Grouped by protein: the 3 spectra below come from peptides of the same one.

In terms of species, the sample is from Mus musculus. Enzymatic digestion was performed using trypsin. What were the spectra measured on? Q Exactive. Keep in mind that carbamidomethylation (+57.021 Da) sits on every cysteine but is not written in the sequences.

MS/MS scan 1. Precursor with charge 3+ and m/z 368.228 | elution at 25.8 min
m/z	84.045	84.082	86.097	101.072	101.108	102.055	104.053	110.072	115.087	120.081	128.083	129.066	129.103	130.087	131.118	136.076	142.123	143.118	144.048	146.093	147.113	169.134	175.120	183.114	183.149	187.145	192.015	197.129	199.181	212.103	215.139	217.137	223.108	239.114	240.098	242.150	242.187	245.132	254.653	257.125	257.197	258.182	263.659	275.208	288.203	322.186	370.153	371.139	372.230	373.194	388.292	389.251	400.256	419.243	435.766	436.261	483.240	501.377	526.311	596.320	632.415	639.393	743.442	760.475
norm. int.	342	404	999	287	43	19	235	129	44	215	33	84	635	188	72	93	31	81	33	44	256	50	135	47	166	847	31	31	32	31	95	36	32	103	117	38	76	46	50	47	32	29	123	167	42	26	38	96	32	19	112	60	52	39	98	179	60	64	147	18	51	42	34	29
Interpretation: TLQQMLLKK (near certain, 99%)
Interpreted peaks: 86.097 -> imm(L/I); 187.145 -> a2; 129.103 -> y1-H2O; 84.082 -> imm(K-NH3); 84.045 -> imm(Q-NH3); 101.072 -> imm(Q); 147.113 -> y1; 104.053 -> imm(M); 130.087 -> y1-NH3; 436.261 -> y7-NH3 2+; 275.208 -> y2; 388.292 -> y3; 215.139 -> b2; 242.187 -> internal LK; 501.377 -> y4; 632.415 -> y5; 257.125 -> internal QQ; 245.132 -> internal ML; 101.108 -> imm(K); 242.150 -> internal LQ; 217.137 -> internal ML-CO; 743.442 -> y6-NH3; 372.230 -> y6-NH3 2+; 257.197 -> y2-H2O; 197.129 -> b2-H2O; 258.182 -> y2-NH3; 760.475 -> y6; 373.194 -> internal QML

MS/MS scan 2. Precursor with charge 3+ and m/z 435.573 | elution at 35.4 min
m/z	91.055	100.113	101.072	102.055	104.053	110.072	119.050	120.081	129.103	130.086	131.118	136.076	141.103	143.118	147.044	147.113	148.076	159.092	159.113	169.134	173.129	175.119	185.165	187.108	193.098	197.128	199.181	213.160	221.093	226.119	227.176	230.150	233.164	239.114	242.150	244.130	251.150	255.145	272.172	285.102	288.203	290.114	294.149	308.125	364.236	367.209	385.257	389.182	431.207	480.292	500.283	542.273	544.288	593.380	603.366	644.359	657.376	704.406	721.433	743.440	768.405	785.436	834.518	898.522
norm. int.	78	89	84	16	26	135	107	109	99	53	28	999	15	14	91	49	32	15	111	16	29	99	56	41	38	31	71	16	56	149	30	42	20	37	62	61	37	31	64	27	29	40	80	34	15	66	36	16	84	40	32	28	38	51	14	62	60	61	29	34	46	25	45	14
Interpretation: YGSVIQLLHM[+15.9949]K (near certain, 99%)
Interpreted peaks: 136.076 -> imm(Y); 226.119 -> internal GSV-H2O; 110.072 -> imm(H); 159.113 -> internal SV-CO; 129.103 -> y1-H2O; 101.072 -> imm(Q); 431.207 -> y3; 294.149 -> y2; 199.181 -> internal LL-CO; 367.209 -> y3-CH4SO; 242.150 -> internal IQ; 244.130 -> internal GSV; 657.376 -> y5; 221.093 -> b2; 185.165 -> internal VI-CO; 130.086 -> y1-NH3; 593.380 -> y5-CH4SO; 147.113 -> y1; 768.405 -> y6-NH3; 834.518 -> y7-CH4SO; 230.150 -> y2-CH4SO; 187.108 -> internal SV; 290.114 -> b3-H2O; 480.292 -> y4-CH4SO; 193.098 -> a2; 544.288 -> y4; 251.150 -> internal LH; 308.125 -> b3; 227.176 -> internal LL; 721.433 -> y6-CH4SO; 285.102 -> internal HM[+15.9949]; 104.053 -> imm(M); 785.436 -> y6; 389.182 -> b4-H2O; 213.160 -> internal VI; 364.236 -> internal LLH; 898.522 -> y7

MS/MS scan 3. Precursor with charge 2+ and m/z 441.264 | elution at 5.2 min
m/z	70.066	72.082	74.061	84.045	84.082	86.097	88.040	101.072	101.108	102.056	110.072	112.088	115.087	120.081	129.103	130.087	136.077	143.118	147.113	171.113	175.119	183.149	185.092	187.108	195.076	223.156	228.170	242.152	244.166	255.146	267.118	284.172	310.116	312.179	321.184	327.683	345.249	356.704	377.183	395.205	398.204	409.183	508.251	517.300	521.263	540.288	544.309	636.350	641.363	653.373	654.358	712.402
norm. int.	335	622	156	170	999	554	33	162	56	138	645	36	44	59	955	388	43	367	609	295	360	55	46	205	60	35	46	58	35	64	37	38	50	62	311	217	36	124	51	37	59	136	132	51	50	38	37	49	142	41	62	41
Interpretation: KVHGDVVK (near certain, 98%)
Interpreted peaks: 84.082 -> imm(K-NH3); 129.103 -> y1-H2O; 110.072 -> imm(H); 72.082 -> imm(V); 147.113 -> y1; 130.087 -> y1-NH3; 327.683 -> y6 2+; 409.183 -> internal VHGD; 654.358 -> y6; 101.108 -> a1; 517.300 -> y5; 310.116 -> internal HGD; 636.350 -> b6; 228.170 -> b2; 345.249 -> y3; 88.040 -> imm(D)

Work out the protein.
Inositol 1,4,5-trisphosphate-gated calcium channel ITPR3 (Itpr3, P70227).